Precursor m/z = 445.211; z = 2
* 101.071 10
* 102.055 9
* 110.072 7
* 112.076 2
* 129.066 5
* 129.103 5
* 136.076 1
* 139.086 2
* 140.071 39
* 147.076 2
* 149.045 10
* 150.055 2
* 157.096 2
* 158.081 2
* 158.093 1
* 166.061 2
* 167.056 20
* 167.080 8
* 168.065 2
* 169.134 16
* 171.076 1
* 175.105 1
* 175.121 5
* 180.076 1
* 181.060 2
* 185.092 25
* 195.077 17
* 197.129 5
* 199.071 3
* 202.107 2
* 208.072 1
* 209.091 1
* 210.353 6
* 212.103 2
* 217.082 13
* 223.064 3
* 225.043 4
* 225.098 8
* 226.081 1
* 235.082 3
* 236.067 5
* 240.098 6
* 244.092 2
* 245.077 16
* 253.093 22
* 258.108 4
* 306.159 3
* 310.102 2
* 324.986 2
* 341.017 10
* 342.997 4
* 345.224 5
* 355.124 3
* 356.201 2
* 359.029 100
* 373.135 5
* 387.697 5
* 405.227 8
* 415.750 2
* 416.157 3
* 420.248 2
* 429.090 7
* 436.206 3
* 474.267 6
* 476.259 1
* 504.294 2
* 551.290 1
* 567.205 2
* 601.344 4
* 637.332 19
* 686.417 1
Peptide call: DHYEGLR
P(correct): 98%
Molecular formula: C38H56N12O13; Calculated mass: 888.4090 Da; Cleavages seen: 5 of 6; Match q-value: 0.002; Measured neutral mass: 888.407 Da; Residues the ladder does not order: G5-L6
Fragment ions: 102.055 -> immonium E | 110.072 -> immonium H | 136.076 -> immonium Y | 158.093 -> y1-NH3 | 175.121 -> y1 | 225.098 -> a2 | 235.082 -> b2-H2O | 253.093 -> b2 | 345.224 -> y3 | 387.697 -> y6^2+ | 416.157 -> b3 | 436.206 -> prec-H2O^2+ | 474.267 -> y4 | 637.332 -> y5

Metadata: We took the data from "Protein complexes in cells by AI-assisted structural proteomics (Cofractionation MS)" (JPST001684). Taxon: Bacillus subtilis subsp. subtilis str. 168. Sample details: strain: 168. Digestion: trypsin. The experiment used Q Exactive as its mass spectrometer.